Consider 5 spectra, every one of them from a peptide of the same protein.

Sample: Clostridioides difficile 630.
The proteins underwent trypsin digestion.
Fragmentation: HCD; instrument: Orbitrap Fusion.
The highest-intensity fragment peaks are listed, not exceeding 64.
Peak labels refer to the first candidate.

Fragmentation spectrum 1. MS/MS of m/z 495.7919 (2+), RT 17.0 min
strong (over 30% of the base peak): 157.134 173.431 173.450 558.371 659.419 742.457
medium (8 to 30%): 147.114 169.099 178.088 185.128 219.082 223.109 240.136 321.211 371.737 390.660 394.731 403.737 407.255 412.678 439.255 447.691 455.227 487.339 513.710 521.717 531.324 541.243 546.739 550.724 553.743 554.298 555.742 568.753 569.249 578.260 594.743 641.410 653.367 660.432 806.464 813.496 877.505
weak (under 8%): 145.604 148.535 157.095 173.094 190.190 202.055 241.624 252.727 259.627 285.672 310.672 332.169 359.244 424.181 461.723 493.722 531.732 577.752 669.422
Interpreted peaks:
- y1 +K, 147.114
- y4 +AIR, 487.339
- y5 +A, 558.371
- y6 +T, 659.419
- y7 +M[+15.9949], 806.464
- y7^2, 403.737
- y8 +A, 877.505
- y8^2, 439.255
- b2 +LA, 185.128
- b3 +M[+15.9949], 332.169
- y6-18, 641.410
- y6-18^2, 321.211
- y7-64^2, 371.737
- y7-18^2, 394.731
- y8-64, 813.496
- y8-64^2, 407.255
- a2, 157.134
Peptide: LAM[+15.9949]TAAIRK
Match probability: 99%

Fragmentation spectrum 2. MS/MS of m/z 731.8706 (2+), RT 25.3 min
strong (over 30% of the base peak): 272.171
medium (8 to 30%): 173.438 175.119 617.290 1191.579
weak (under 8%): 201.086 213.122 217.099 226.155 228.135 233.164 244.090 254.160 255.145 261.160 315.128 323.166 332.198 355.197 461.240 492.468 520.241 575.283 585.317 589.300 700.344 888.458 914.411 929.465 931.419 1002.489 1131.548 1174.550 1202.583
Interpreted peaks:
- y1 +R, 175.119
- y2 +P, 272.171
- y7, 888.458
- y9 +EN, 1131.548
- y10 +A, 1202.583
- b2 +FL, 261.160
- b3 +A, 332.198
- b4 +E, 461.240
- b5 +N, 575.283
- b8 +PKE, 929.465
- b10 +FD, 1191.579
- y2-18, 254.160
- y2-17, 255.145
- b10-17, 1174.550
- a2, 233.164
- int. AE, 201.086
- int. PK, 226.155
- int. AEN, 315.128
- int. PKE, 355.197
- int. KEFD, 520.241
- int. PKEFD, 617.290
Peptide: FLAENPKEFDPR
Match probability: 99%

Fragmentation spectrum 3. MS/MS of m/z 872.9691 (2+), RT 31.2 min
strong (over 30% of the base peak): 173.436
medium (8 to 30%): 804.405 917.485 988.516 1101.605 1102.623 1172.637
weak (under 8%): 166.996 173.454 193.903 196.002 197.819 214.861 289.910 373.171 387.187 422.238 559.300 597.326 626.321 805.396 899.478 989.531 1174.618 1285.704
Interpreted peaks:
- y4, 422.238
- y5 +H, 559.300
- y8 +GTS, 804.405
- y9 +I, 917.485
- y10 +A, 988.516
- y11 +I, 1101.605
- y12 +A, 1172.637
- y13 +L, 1285.704
- b4, 373.171
- y9-18, 899.478
- b7-18, 626.321
- int. DSLA, 387.187
Peptide: TGVDSLAIAIGTSHGAFK
Match probability: 99%

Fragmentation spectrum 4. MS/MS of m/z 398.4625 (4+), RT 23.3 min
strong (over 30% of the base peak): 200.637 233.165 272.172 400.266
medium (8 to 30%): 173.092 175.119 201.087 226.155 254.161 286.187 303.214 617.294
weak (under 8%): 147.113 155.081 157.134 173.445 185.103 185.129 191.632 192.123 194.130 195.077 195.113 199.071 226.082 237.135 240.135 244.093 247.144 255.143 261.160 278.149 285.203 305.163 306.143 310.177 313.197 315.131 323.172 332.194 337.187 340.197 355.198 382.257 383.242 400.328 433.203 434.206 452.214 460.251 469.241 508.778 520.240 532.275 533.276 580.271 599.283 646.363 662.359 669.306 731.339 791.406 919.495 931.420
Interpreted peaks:
- y1 +K, 147.113
- y2 +R, 303.214
- y3 +P, 400.266
- y3^2, 200.637
- y5 +FD, 662.359
- y6 +E, 791.406
- y7 +K, 919.495
- y7^2, 460.251
- y8^2 +P, 508.778
- b2 +FL, 261.160
- b3 +A, 332.194
- y2-18, 285.203
- y2-17, 286.187
- y3-18, 382.257
- y3-17, 383.242
- y3-17^2, 192.123
- y5-17^2, 323.172
- a2, 233.165
- int. LA-28, 157.134
- int. AE-28, 173.092
- int. LA, 185.129
- int. AE, 201.087
- int. EN-18, 226.082
- int. PK, 226.155
- int. EN, 244.093
- int. PR, 254.161
- int. AEN, 315.131
- int. PKE-18, 337.187
- int. NPK, 340.197
- int. PKE, 355.198
- int. ENPK, 469.241
- int. KEFD, 520.240
- int. PKEFD, 617.294
Peptide: FLAENPKEFDPRK
Match probability: 99%

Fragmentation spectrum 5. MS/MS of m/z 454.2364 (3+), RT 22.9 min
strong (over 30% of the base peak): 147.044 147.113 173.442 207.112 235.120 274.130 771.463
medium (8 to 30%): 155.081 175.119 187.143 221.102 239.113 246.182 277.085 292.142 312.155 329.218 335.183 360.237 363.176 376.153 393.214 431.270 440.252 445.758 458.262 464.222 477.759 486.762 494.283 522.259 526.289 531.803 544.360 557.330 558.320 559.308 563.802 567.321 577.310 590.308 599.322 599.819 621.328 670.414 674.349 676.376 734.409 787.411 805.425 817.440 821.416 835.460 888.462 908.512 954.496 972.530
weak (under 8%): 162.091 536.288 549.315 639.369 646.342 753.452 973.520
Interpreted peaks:
- y1 +K, 147.113
- y2 +V, 246.182
- y3 +M[+15.9949], 393.214
- y4 +E, 522.259
- y5 +V, 621.328
- y6 +L, 734.409
- y7 +T, 835.460
- y8^2 +H, 486.762
- y10^2 +GP, 563.802
- y11^2 +A, 599.322
- y3-64, 329.218
- y4-64, 458.262
- y5-64, 557.330
- y6-64, 670.414
- y7-64, 771.463
- y8-18^2, 477.759
- y9-18^2, 526.289
- y10-64^2, 531.803
- y11-64^2, 567.321
- y11-18^2, 590.308
- a2, 207.112
- int. GPH, 292.142
- int. AGPH, 363.176
- int. VEM[+15.9949], 376.153
- y11^2 13C, 599.819
Peptide: YAGPHTLVEM[+15.9949]VK
Match probability: 99%

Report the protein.
Fructose-1,6-bisphosphate aldolase (fba, Q188J1).

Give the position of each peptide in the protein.
YAGPHTLVEMVK (56-67), TGVDSLAIAIGTSHGAFK (165-182), LAMTAAIRK (259-267), FLAENPKEFDPR (268-279), FLAENPKEFDPRK (268-280).

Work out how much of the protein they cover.
Covered: 52 of 308 residues = 17%.